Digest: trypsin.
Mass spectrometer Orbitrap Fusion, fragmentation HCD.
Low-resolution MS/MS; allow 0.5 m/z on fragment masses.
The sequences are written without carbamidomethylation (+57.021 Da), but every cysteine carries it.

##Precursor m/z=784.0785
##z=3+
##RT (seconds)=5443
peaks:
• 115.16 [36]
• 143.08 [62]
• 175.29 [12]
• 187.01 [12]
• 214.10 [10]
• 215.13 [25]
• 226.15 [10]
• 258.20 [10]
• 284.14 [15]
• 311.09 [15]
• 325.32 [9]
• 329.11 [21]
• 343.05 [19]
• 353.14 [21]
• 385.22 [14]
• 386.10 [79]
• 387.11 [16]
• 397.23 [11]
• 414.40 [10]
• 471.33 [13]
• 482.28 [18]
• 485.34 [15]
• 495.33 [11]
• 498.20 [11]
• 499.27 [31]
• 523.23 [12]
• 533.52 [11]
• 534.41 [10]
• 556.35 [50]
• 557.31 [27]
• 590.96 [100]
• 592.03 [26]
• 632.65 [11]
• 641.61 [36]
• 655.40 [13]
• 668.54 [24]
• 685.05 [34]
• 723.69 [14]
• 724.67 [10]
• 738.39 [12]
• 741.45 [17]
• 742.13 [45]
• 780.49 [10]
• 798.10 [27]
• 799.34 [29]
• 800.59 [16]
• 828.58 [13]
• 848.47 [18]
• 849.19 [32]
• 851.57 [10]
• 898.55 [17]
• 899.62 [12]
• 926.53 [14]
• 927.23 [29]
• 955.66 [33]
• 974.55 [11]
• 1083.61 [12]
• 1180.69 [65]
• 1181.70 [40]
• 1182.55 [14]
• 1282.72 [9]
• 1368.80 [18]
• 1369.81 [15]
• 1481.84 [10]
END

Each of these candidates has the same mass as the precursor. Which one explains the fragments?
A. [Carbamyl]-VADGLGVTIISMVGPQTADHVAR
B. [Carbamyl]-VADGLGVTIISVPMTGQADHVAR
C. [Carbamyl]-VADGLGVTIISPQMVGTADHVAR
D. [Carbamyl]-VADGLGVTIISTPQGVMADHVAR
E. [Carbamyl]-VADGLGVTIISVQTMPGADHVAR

Answer: D
Ion matches (b and y): 20 for A, 20 for B, 19 for C, 24 for D and 20 for E.

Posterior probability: 90%
Ions assigned: 590.96 -> y11²⁺, 386.10 -> b4, 1180.69 -> y11, 143.08 -> b1, 556.35 -> b6, 1181.70 -> y11 13C, 641.61 -> y12²⁺, 115.16 -> a1, 685.05 -> y13²⁺, 955.66 -> y9, 499.27 -> b5, 799.34 -> y7, 798.10 -> y15²⁺, 668.54 -> y6, 329.11 -> b3, 1368.80 -> y13, 482.28 -> y4, 848.47 -> y16²⁺, 741.45 -> y14²⁺, 898.55 -> y8, 387.11 -> b4 13C, 1369.81 -> y13 13C, 311.09 -> b3-H2O, 926.53 -> y18²⁺, 471.33 -> a5, 655.40 -> b7, 738.39 -> b8-H2O, 899.62 -> y8 13C, 1083.61 -> y10, 175.29 -> y1, 851.57 -> b9-H2O, 1481.84 -> y14, 214.10 -> b2